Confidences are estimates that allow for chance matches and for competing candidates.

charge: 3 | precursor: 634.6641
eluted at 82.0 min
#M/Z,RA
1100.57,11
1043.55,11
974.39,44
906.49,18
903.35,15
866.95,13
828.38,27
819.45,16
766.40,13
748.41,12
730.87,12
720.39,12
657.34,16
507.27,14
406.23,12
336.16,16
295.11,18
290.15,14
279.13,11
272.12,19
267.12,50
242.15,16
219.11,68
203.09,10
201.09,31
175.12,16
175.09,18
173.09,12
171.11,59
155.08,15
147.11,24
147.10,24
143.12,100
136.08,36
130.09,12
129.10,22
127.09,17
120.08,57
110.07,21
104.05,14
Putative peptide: AVAEAFAAAGHSVSGVATGTK (99%)
PTMs: none | Formula: C82H132N24O28 | Matched intensity: 63% | Bond coverage: 12 of 20 | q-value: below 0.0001 | Organism: Chlamydomonas reinhardtii | Precursor neutral mass: 1900.970 Da
Annotation:
mz,ion
110.07,immonium H
120.08,immonium F
129.10,y1-18
130.09,y1-17
143.12,a2
147.11,y1
155.08,internal-AT-18
171.11,b2
173.09,internal-AT
201.09,internal-AE
219.11,internal-AF
242.15,b3
272.12,internal-AEA
290.15,internal-AFA
406.23,y4
657.34,y15^2+
720.39,y8
730.87,y16^2+
766.40,y17^2+
819.45,y9
906.49,y10
1043.55,y11
1100.57,y12

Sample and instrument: The sample comes from Chlamydomonas reinhardtii. Conditions of this sample: strain: 21gr (CC-1690, mt+); genotype: wild type; material: cilia. Enzyme used for proteolysis: trypsin. Fragmentation: HCD; instrument: Q Exactive HF.